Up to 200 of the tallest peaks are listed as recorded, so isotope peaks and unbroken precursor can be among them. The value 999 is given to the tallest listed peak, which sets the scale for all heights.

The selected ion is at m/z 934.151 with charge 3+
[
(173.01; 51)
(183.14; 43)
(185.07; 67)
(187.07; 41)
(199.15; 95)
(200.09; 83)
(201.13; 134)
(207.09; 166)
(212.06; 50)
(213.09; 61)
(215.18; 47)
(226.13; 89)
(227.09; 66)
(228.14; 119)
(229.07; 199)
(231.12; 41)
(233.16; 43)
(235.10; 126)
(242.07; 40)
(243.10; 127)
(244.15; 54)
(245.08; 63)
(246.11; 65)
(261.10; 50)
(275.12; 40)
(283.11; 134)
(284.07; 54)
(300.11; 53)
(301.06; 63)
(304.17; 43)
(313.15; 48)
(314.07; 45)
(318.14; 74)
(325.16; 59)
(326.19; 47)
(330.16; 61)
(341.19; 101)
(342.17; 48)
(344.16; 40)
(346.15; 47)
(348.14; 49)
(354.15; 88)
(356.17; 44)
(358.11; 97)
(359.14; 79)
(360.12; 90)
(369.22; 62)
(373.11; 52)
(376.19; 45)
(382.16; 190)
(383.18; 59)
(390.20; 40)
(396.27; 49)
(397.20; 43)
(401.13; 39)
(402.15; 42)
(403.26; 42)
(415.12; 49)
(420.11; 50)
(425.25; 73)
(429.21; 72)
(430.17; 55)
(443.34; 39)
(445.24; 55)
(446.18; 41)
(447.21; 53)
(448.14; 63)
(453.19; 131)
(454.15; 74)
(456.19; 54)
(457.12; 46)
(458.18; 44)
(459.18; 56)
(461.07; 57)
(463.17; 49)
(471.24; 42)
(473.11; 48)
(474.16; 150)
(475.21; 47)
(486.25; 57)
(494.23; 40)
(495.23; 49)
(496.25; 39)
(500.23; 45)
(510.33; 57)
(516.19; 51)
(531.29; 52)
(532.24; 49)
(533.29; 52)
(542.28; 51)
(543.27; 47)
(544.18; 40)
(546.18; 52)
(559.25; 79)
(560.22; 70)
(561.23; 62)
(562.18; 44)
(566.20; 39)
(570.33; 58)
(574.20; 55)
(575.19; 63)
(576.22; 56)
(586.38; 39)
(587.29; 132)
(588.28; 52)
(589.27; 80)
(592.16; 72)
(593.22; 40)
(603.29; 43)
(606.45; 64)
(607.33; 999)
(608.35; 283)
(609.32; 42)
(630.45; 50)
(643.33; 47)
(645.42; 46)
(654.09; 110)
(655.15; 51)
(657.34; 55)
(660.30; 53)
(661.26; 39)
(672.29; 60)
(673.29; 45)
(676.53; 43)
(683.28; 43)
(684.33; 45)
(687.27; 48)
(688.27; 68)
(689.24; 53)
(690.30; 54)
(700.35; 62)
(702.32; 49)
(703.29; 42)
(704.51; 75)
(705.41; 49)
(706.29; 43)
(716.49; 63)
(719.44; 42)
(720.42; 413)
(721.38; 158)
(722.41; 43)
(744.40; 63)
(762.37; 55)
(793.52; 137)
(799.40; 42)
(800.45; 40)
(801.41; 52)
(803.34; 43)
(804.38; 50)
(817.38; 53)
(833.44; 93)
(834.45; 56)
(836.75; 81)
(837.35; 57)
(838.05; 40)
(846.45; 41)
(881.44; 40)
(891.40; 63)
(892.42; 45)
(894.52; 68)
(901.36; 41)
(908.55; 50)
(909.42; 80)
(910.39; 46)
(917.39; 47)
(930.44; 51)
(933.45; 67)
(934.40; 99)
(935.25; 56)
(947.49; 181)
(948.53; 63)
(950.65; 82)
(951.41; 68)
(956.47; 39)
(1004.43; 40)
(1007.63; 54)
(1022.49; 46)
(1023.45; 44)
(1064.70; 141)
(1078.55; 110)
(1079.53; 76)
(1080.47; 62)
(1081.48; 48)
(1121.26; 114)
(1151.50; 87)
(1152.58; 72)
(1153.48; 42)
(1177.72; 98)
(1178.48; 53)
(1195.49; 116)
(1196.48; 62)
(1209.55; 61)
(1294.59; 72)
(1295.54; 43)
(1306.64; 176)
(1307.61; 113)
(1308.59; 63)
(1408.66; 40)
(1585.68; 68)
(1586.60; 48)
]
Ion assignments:
y7: 607.33
y8: 720.42
y7 13C: 608.35
y10: 947.49
y13: 1306.64
a2: 207.09
y8 13C: 721.38
y10^2: 474.16
y5: 453.19
b2: 235.10
y13 13C: 1307.61
y11: 1078.55
y13^2: 654.09
y9: 833.44
y2: 226.13
b10: 1151.50
y7-H2O: 589.27
b8: 909.42
y11 13C: 1079.53
b5: 592.16
b10 13C: 1152.58
y10 13C: 948.53
y12: 1209.55
y3: 325.16
y6: 510.33
y9 13C: 834.45
b7: 762.37
y4: 396.27
b4: 463.17
b3: 348.14
b9: 1022.49
b8 13C: 910.39
Leading candidate: SFLDELGFLEIETPMMNIIPGGAVAK(+8.01) [firm]
Modified residues: a heavy SILAC label on K26 | Explained intensity: 30% | Cleavages seen: 20 of 25 | Measured neutral mass: 2799.431 Da

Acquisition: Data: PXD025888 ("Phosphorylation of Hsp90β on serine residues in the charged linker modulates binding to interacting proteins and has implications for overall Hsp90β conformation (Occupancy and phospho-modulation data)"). The sample originates from Homo sapiens. Instrument used: Orbitrap Fusion. MS2 resolution: low (0.5 m/z tolerance).